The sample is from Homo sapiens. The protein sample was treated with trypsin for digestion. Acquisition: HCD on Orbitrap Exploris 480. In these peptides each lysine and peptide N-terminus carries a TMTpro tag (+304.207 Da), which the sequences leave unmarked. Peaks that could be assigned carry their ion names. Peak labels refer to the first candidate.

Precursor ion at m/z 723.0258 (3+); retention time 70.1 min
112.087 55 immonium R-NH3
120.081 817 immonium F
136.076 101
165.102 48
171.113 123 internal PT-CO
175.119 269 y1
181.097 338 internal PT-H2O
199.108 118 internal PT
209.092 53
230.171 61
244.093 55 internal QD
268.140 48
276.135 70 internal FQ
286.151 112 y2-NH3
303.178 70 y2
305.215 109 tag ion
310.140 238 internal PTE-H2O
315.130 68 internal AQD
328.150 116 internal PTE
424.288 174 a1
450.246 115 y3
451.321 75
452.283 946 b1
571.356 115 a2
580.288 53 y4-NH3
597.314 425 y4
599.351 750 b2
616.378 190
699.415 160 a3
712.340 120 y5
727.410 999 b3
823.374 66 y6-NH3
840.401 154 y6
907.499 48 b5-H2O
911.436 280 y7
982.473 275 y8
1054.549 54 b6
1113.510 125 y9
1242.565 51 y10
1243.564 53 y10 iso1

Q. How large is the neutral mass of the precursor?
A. The neutral mass is 2166.056 Da, from (m/z − 1.00728) × 3.

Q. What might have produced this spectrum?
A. FFQPTEMAAQDFFQR (confidence 0.99)